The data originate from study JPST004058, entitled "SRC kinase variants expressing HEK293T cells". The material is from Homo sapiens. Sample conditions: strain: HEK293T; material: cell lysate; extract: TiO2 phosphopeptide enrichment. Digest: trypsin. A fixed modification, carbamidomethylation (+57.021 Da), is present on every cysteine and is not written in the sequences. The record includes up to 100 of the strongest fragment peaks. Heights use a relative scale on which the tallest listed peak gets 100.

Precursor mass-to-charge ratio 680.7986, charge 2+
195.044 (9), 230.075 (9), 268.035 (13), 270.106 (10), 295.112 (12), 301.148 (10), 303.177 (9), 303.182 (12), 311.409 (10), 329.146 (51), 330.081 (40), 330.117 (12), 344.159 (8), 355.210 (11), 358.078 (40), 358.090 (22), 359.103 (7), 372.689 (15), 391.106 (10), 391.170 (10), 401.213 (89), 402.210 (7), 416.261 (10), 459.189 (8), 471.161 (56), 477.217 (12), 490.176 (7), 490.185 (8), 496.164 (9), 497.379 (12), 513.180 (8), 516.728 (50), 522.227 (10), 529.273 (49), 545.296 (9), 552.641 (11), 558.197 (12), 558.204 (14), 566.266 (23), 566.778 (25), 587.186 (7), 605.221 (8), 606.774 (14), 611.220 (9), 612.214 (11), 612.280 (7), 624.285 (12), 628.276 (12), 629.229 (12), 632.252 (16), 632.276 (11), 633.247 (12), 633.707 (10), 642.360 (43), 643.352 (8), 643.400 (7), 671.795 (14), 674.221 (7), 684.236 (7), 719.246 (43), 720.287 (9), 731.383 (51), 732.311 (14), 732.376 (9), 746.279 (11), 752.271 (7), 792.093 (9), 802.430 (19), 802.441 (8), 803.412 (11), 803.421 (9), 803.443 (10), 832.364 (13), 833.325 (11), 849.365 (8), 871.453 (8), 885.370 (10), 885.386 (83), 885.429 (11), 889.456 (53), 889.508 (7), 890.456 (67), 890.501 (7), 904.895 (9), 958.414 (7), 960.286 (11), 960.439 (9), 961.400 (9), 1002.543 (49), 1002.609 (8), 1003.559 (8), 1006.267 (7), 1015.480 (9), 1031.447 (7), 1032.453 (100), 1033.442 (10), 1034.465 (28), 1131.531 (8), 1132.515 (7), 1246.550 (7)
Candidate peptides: {"NDVFY(ph)LQPER": "very high, 99%"}
Elemental formula: C58H86N15O21P | Precursor error: -2.5 ppm | Explained intensity: 35% | Order taken from the database: P8-R10
Labelled peaks:
1032.45,y7
401.21,y3
885.39,y6
329.15,b3
516.73,y7++
529.27,y4
642.36,y5
719.25,b5
566.27,y8++
632.25,int FY(ph)LQ
671.80,prec-H2O++
301.15,a3
230.08,b2
1131.53,y8
459.19,b4-NH3
1246.55,y9
490.18,int VFY(ph)